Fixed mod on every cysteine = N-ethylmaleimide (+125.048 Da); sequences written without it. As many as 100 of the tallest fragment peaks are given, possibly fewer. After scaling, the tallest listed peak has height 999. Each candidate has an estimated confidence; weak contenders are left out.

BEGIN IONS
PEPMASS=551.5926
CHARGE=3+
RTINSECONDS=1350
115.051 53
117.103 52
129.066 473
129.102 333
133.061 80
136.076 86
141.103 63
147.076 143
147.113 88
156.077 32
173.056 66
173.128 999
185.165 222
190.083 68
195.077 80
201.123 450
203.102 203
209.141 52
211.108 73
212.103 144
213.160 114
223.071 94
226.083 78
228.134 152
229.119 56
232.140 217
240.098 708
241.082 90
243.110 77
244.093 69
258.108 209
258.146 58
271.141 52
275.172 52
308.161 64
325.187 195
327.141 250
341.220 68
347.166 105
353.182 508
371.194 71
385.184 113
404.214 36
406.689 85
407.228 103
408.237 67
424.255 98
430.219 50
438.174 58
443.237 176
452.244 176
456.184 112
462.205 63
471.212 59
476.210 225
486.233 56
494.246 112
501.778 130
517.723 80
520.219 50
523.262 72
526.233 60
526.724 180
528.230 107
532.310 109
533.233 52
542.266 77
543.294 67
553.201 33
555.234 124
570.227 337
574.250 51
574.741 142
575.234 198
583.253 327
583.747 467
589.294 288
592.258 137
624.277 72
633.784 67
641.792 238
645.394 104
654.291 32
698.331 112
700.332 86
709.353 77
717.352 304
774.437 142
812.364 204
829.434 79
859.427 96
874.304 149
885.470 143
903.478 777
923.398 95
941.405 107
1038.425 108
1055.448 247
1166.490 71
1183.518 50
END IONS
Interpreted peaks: 133.06 (y1 +N) | 190.08 (y2 +G) | 327.14 (y3 +H) | 456.18 (y4 +E) | 570.23 (y5 +N) | 812.36 (y6 +K[GG]) | 406.69 (y6++) | 941.41 (y7 +E) | 471.21 (y7++) | 1055.45 (y8 +N) | 528.23 (y8++) | 1183.52 (y9 +Q) | 592.26 (y9++) | 641.79 (y10++ +V) | 698.33 (y11++ +L) | 258.11 (b2 +EQ) | 371.19 (b3 +L) | 542.27 (b8++) | 115.05 (y1-H2O) | 173.06 (y2-NH3) | 438.17 (y4-H2O) | 553.20 (y5-NH3) | 923.40 (y7-H2O) | 462.21 (y7-H2O++) | 1038.43 (y8-NH3) | 1166.49 (y9-NH3) | 583.25 (y9-H2O++) | 583.75 (y9-NH3++) | 240.10 (b2-H2O) | 241.08 (b2-NH3) | 353.18 (b3-H2O) | 452.24 (b4-H2O) | 341.22 (QLV internal) | 486.23 (NEK[GG] internal)
Putative peptide: EQLVQNEK[GG]NEHGN
P(correct): 99%
Calculated mass: 1651.7550 Da | Error: +0.6 ppm | Share of listed intensity explained: 36% | Cleavages seen: 11 of 12 | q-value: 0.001 | Protein match: Uncharacterized protein (CELE_W05B5.1, F5GUH2) | Organism: Caenorhabditis elegans | Measured neutral mass: 1651.756 Da | Order not shown by the fragments: E1-Q2

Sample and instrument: The sample was prepared from Caenorhabditis elegans. Worms lysed in urea, trypsin digested, diGly (K-ε-GG) antibody enrichment of Ub-peptides, C18 StageTip cleanup, label-free LC-MS/MS on Q Exactive Plus. The digest was prepared with trypsin. MS2 fragmentation method: HCD.